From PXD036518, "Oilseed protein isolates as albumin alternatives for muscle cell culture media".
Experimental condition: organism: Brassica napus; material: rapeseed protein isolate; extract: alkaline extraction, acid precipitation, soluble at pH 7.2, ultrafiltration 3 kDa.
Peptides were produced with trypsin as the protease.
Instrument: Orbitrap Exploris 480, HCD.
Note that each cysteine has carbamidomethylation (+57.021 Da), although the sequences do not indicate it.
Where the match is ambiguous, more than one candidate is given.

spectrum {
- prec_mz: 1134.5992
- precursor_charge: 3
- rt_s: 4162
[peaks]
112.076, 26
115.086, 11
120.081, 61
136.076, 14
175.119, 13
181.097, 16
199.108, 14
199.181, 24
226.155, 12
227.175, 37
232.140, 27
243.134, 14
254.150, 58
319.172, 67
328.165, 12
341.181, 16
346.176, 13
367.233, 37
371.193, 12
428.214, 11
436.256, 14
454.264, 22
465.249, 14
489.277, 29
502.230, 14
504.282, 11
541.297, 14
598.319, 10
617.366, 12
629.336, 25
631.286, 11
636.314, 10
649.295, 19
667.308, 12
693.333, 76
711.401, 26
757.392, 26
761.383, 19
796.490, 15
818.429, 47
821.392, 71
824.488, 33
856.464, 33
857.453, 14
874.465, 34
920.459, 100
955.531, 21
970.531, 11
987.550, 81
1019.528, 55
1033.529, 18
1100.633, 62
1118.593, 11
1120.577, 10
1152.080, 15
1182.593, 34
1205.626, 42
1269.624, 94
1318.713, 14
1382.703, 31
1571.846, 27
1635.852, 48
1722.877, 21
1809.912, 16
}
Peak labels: y1 +R = 175.119 | y2 +G = 232.140 | y3 +S = 319.172 | y5 +GI = 489.277 | y6 +M(+15.99) = 636.314 | y7 +G = 693.333 | y8 +Q = 821.392 | y9 +V = 920.459 | y10 +V = 1019.528 | y11 +Y = 1182.593 | y12 +S = 1269.624 | y13 +I = 1382.703 | y15 +PK(+27.99) = 1635.852 | y15^2 = 818.429 | y16 +S = 1722.877 | y17 +S = 1809.912 | b2 +LI = 227.175 | b7 = 711.401 | b8 +L = 824.488 | b9 +Y = 987.550 | b10 +L = 1100.633 | y7-CH4SO = 629.336 | y8-CH4SO = 757.392 | y9-CH4SO = 856.464 | y10-CH4SO = 955.531 | y11-CH4SO = 1118.593 | y12-CH4SO = 1205.626 | y13-CH4SO = 1318.713 | y14-NH3^2 = 761.383 | y15-CH4SO = 1571.846 | b9-NH3 = 970.531 | a2 = 199.181 | a8 = 796.490 | int PT-H2O = 181.097 | int PT = 199.108 | int PK(+27.99)-CO = 226.155 | int IE = 243.134 | int PK(+27.99) = 254.150 | int PTF-H2O = 328.165 | int SPK(+27.99) = 341.181 | int PTF = 346.176 | int PK(+27.99)I = 367.233 | int IEQ = 371.193 | int IEQG = 428.214 | int SPK(+27.99)I = 454.264 | int PTFFSS = 667.308 | imm F = 120.081 | imm Y = 136.076
Sequence: LIIEQGGLYLPTFFSSPK(+27.99)ISYVVQGM(+15.99)GISGR [90%]
Elemental formula: C157H245N37O45S
Theoretical neutral mass: 3400.7741 Da
Precursor mass error: +0.5 ppm
Explained intensity: 86%
Measured neutral mass: 3400.776 Da
Residues whose order the peaks leave open: I3-G7, P11-F14, P17-K18, G27-I28